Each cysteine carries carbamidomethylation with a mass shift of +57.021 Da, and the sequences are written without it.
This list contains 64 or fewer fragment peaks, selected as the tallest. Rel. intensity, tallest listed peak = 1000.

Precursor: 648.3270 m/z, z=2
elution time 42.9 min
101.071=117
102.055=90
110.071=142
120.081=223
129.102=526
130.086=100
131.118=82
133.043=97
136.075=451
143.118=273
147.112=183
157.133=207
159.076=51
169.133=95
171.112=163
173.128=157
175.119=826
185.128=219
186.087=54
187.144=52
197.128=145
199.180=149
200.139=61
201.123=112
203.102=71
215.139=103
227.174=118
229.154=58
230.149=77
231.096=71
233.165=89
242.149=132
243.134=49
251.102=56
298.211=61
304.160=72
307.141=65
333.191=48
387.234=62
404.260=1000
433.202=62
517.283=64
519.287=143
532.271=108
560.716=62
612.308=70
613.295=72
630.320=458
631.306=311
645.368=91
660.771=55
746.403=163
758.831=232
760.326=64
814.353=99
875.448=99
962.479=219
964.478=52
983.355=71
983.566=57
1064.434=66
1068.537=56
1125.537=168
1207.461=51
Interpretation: AVYSETIVEER [almost certain, 99%]
Modifications: none
Chemical formula: C56H90N14O21
Mass error: -0.8 ppm
Matched intensity: 28%
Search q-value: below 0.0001
Observed mass: 1294.639 Da
Peak identities: imm. E at 102.055, imm. Y at 136.075, a2 at 143.118, b2 at 171.112, y1 at 175.119, y2 at 304.160, y3 at 433.202, y4 at 532.271, y6 at 746.403, y7 at 875.448, y8 at 962.479, y9 at 1125.537

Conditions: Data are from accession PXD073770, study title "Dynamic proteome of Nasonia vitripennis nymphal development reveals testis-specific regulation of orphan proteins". Sample: Nasonia vitripennis. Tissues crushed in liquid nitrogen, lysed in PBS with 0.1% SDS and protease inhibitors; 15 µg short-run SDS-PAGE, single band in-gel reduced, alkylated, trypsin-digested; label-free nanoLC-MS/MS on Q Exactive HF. The protein sample was treated with trypsin for digestion. MS used: Q Exactive HF.